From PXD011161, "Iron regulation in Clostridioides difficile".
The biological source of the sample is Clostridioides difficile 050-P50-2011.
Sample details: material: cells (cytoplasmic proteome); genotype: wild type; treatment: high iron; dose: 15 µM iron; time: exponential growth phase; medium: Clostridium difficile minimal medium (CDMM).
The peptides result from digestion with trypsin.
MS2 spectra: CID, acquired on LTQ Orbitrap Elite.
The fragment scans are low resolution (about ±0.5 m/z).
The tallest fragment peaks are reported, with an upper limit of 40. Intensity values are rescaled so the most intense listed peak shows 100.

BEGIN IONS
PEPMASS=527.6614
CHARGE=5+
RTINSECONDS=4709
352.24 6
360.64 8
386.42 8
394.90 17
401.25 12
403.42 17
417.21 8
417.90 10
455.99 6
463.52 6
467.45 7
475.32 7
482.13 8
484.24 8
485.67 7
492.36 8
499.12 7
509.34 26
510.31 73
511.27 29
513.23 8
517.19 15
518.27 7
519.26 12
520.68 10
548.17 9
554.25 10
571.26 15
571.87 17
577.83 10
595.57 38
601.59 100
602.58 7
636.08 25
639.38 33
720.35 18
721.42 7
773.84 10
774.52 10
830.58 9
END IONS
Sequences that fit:
#1 KEGYNQIAAIFEETANNEKEHAK [secure, 99%]
Mods: none; Calculated monoisotopic mass: 2633.2722 Da; Precursor error: -0.6 ppm; Matched intensity: 40%; Bonds covered: 8 of 22; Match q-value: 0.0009; Taxon: Clostridioides difficile; Neutral mass: 2633.271 Da; Order taken from the database: K1-Q6, F11-E12, T14-K19, E20-K23
Interpreted peaks: 484.24 is y4, 571.26 is y10(2+), 636.08 is y11(2+), 773.84 is y13(2+), 830.58 is y14(2+), 554.25 is y14(3+), 577.83 is y15(3+), 601.59 is y16(3+), 639.38 is y17(3+), 720.35 is b6, 360.64 is b6(2+), 417.21 is b7(2+), 721.42 is b6 13C